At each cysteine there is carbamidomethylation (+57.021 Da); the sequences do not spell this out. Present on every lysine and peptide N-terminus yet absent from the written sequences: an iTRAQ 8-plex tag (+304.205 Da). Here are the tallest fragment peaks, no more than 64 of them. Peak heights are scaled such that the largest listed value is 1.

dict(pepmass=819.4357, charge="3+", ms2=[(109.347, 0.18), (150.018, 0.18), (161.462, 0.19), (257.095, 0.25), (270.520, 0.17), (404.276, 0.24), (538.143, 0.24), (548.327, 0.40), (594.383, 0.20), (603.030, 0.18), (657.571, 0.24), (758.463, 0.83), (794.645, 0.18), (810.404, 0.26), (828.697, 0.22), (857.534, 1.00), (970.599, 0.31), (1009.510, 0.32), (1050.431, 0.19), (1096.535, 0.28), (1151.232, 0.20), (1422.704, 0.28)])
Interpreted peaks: 810.404 is y6; 1009.510 is y9 +GAA; 1096.535 is y10 +S; 404.276 is b1 +V; 548.327 is b3 +SG; 758.463 is b5 +PL; 857.534 is b6 +V; 970.599 is b7 +I
Peptide matches:
* VSGPLVIADGM[Oxidation]SGAAMYELVR (highly likely)
PTMs: oxidation on M11
Elemental formula: C100[13C]7H178N27[15N]O33S2
Calculated monoisotopic mass: 2455.2758 Da
Precursor error: +3.9 ppm
Bond coverage: 8 of 20
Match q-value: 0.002
Protein match: ATPase F1/V1/A1 complex alpha/beta subunit N-terminal domain-containing protein (PTTT1_LOCUS9687, A0A8J9X437)
Species: Phaeodactylum tricornutum
Observed mass: 2455.285 Da

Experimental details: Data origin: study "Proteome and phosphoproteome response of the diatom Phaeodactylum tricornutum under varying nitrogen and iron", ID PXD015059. The specimen is from Phaeodactylum tricornutum. The peptides come from proteins digested with trypsin. MS used: LTQ Orbitrap Velos.